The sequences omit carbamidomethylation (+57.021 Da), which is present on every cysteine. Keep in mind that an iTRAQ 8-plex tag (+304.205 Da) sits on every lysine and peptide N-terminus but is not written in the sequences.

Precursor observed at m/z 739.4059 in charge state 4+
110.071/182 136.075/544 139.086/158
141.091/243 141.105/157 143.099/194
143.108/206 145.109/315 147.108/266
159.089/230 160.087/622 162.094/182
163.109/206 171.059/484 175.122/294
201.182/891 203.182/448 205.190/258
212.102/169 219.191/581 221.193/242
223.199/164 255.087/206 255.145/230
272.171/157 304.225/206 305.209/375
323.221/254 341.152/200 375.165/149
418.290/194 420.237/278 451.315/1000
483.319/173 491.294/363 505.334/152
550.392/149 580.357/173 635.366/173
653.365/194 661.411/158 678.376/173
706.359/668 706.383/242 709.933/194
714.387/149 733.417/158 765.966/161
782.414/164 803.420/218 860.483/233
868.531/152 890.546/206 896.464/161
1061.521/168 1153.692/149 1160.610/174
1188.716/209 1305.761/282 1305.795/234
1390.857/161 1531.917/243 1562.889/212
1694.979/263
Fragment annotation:
451.315  y1 +K
653.365  y3 +DS
782.414  y4 +E
420.237  b1 +D
1305.761  b6
1531.917  b8 +LL
1694.979  b9 +Y
635.366  y3-H2O
136.075  immonium Y
305.209  cleaved tag
Top hit: DLKPENLLYYSLDEDSK (0.99)
Mods: only the fixed ones; Molecular formula: C112[13C]21H212N29[15N]3O42; Calculated monoisotopic mass: 2953.6052 Da; Backbone bonds with an ion: 7 of 16; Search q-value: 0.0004; From protein: Calcium/calmodulin-dependent protein kinase type 1 (Camk1, Q91YS8); Taxon: Mus musculus

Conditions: The sample under study is from Mus musculus. Cell pellets after 24 h inhibitor or DMSO treatment; tryptic digestion, iTRAQ 8-plex labelling, peptide fractionation, LC-MS/MS on TripleTOF 5600, quantification with ProteinPilot. Conditions of this sample: material: cultured fibroblast cells; time: 24 h treatment; medium: DMEM with 10% fetal bovine serum; mixed in run: normal NIH-3T3 and Ras-transformed NIH-3T3 cells treated with vehicle (DMSO), geldanamycin, PU-H71 or pochoxime A. Enzyme used for proteolysis: trypsin. The instrument was TripleTOF 5600.